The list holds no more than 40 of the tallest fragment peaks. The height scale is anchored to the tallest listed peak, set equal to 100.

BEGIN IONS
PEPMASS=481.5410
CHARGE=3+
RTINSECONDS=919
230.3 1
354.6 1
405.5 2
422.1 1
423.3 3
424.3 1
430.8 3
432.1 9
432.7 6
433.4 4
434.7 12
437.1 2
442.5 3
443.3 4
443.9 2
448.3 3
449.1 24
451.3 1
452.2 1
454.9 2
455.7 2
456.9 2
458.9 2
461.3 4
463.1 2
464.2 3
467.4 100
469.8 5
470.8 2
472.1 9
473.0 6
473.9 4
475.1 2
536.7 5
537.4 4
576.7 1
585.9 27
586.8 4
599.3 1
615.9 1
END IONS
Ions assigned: 585.9: b(10)-H3PO4^2, 449.1: parent-H3PO4^3
Match: YYTVT(ph)KGDMER
Match confidence: weak, 40%
Could also be: YYT(ph)VTKGDMER (very weak, 25%); YY(ph)TVTKGDMER (very weak, 10%); anything else (very weak, 25%)
Same sequence; the site is what is uncertain.
Precursor neutral mass: 1441.601 Da

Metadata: This one is from Mus musculus. Sample conditions: material: heart; extract: phosphopeptide enrichment (Fe-IMAC); method: LTQ Orbitrap Velos, CID ion trap MS/MS. Protein cleavage by trypsin. Fragmentation method: CID. Fragment tolerance: 0.5 m/z.